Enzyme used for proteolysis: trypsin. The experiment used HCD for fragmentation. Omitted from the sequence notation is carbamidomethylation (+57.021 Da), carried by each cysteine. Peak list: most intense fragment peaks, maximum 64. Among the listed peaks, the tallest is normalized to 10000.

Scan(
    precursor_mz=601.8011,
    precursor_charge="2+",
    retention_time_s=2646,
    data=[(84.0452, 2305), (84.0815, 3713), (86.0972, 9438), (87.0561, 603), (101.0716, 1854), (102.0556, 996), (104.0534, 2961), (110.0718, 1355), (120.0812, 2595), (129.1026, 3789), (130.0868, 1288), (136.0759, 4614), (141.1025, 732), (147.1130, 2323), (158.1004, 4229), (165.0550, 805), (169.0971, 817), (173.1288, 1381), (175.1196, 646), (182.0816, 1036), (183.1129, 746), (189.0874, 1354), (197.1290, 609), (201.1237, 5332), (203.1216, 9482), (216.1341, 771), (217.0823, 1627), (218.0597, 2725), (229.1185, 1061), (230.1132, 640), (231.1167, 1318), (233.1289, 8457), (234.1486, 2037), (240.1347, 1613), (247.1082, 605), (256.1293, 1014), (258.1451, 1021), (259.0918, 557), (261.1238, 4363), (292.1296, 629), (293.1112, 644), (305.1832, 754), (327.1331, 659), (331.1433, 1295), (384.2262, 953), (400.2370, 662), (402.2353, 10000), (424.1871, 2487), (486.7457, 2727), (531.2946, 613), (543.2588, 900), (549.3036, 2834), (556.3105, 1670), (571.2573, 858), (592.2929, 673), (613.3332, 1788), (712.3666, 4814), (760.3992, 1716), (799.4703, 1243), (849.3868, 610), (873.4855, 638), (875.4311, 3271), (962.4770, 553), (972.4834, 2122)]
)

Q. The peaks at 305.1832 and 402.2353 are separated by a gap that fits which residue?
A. A residue mass of 97.0528, that of proline (P), matches the observed gap of 97.0521.

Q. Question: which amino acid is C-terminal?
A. The residue is lysine (K).

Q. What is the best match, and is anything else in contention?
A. MVPYYFPASK (0.99)

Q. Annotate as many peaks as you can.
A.
  402.24 y4
  203.12 a2
  233.13 internal PY-CO
  712.37 y6
  136.08 immonium Y
  261.12 internal PY
  129.10 y1-H2O
  84.08 immonium K-NH3
  875.43 y7
  104.05 immonium M
  549.30 y5
  486.75 y8++
  120.08 immonium F
  424.19 internal PYY
  147.11 y1
  972.48 y8
  231.12 b2
  130.09 y1-NH3
  256.13 internal PAS
  384.23 y4-H2O
  571.26 internal PYYF
  169.10 internal PA
  216.13 y2-H2O
  305.18 y3
  141.10 internal PA-CO
  327.13 internal YY
  531.29 y5-H2O
  197.13 internal VP
Likely also present: GCLLFGPPGTGK/2 at m/z 602.31, with b2 218.06, b3 331.14, y6 556.31, y7 613.33, y8 760.40, y9 873.49